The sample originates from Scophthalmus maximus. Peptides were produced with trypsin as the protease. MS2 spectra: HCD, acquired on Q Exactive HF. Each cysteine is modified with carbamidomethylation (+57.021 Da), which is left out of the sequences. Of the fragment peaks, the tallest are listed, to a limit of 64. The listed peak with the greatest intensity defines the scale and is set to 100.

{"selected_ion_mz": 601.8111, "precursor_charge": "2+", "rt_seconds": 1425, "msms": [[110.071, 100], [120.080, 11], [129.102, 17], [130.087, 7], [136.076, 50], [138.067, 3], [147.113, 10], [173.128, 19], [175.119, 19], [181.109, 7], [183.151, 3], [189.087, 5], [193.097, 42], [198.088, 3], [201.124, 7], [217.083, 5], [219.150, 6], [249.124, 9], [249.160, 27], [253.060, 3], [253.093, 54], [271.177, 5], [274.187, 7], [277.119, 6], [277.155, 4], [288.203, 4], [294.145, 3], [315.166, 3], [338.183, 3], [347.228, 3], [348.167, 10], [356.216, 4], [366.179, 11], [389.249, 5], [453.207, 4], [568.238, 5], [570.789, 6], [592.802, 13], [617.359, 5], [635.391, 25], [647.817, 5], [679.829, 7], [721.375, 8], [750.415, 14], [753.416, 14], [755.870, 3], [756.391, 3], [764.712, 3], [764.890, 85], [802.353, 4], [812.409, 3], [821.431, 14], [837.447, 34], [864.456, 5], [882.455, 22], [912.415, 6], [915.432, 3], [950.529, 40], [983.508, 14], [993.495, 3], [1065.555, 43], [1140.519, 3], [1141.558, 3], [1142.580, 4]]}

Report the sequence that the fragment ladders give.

The precursor is at m/z 601.8111, its charge is 2+, and its neutral mass is 1201.608 Da.

y ladder as read from the C-terminus, with water plus a proton (19.018) as the base:
y1 175.119: +156.101 = R
y2 288.203: +113.084 = L/I
y 635.391: +347.188 = residues not identified by this step
y 750.415: +115.024 = tentatively D
y 837.447: +87.032 = S
y 950.529: +113.082 = L/I
y 1065.555: +115.026 = D
Intact peptide (MH+) less the final y ion: 137.06 = H

b ladder, read from the N-terminal end, beginning with a proton (1.007):
b2 253.093: +252.086 = a gap, perhaps D + H
b3 366.179: +113.086 = L/I
b4 453.207: +87.028 = S
b5 568.238: +115.031 = tentatively D
b 915.432: +347.194 = residues not identified by this step
Remainder from the last b ion to MH+ minus water: 269.17 = a gap, perhaps L/I + R

So far the sequence reads HDLS{115.031}{347.194}LR, with masses in place of the unread parts. Each L may be isoleucine.

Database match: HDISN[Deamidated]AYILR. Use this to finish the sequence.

115.031 = N[Deamidated] (calculated 115.027)
347.194 = AYI (calculated 347.185)
The whole peptide comes to 1201.609 Da, against 1201.608 measured.

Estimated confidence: firm, 99%
Peak labels: 110.071 (imm. H), 136.076 (imm. Y), 173.128 (int IS-CO), 175.119 (y1), 201.124 (int IS), 249.160 (int YI-CO), 253.093 (b2), 271.177 (y2-NH3), 277.155 (int YI), 288.203 (y2), 338.183 (a3), 348.167 (b3-H2O), 366.179 (b3), 453.207 (b4), 568.238 (b5), 592.802 (parent-H2O++), 635.391 (y5), 750.415 (y6), 837.447 (y7), 915.432 (b8), 950.529 (y8), 1065.555 (y9)